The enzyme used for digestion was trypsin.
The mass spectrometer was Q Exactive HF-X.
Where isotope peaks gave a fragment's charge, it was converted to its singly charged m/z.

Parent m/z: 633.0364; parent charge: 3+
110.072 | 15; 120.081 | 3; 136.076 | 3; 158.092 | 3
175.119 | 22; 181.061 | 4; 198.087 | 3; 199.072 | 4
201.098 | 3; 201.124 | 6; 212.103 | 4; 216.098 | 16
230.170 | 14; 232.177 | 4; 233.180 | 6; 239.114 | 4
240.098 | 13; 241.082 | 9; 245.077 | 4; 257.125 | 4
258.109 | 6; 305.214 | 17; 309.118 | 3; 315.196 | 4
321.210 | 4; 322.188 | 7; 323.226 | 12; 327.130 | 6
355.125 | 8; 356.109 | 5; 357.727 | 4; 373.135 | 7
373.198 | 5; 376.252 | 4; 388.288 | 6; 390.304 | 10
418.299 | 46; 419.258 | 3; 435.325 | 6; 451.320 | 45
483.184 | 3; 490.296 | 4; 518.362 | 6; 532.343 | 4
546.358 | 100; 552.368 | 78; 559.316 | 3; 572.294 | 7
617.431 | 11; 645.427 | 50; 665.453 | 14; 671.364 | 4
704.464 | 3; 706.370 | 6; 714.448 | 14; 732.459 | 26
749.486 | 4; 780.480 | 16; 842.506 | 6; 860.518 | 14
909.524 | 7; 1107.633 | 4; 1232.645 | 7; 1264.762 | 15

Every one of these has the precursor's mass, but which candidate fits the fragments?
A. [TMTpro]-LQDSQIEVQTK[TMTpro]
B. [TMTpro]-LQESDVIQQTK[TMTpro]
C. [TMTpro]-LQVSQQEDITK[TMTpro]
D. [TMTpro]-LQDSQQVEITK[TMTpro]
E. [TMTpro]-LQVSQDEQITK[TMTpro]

Answer: C, [TMTpro]-LQVSQQEDITK[TMTpro].

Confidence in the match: 0.99
Peak assignments:
  546.358 b2
  552.368 y2
  645.427 b3
  418.299 b1
  451.320 y1
  732.459 b4
  305.214 whole tag
  780.480 y4
  216.098 internal SQ
  860.518 b5
  665.453 y3
  714.448 b4-H2O
  240.098 internal QE-H2O
  617.431 a3
  390.304 a1
  355.125 internal QED-H2O
  373.135 internal QED
  909.524 y5
  1232.645 b8
  258.109 internal QE
  842.506 b5-H2O
  518.362 a2
  245.077 internal ED
  257.125 internal QQ
  704.464 a4
  198.087 internal SQ-H2O